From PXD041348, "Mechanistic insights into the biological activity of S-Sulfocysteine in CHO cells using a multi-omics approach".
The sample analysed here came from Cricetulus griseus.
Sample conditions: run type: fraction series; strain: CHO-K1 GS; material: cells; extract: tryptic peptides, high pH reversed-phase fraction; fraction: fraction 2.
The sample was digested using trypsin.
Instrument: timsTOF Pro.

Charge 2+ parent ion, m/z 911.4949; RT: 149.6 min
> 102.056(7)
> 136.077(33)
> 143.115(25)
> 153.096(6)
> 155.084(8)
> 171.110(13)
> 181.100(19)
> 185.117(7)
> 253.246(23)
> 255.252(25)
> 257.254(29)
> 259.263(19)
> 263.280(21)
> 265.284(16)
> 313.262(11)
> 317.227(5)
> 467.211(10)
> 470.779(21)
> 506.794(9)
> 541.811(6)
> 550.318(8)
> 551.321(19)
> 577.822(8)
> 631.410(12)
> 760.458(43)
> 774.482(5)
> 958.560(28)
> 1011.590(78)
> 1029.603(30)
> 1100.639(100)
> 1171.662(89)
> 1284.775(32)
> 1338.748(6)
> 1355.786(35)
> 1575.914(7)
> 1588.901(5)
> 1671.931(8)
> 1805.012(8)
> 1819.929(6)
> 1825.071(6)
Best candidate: [TMTpro]-VINEPTAAALAYGLD
Confidence: high
Formula: C76[13C]7H133N17[15N]2O26
Monoisotopic mass: 1820.9845 Da
Precursor error: -5.1 ppm
Bonds covered: 7 of 14
Cleavage: one end was not made by the enzyme
Annotated peaks:
102.056	imm. E
136.077	imm. Y
467.211	y4
631.410	b3
760.458	b4
958.560	b6
1011.590	b7-18
1029.603	b7
1100.639	b8
1171.662	b9
1338.748	b11-17
1355.786	b11
1671.931	b14-17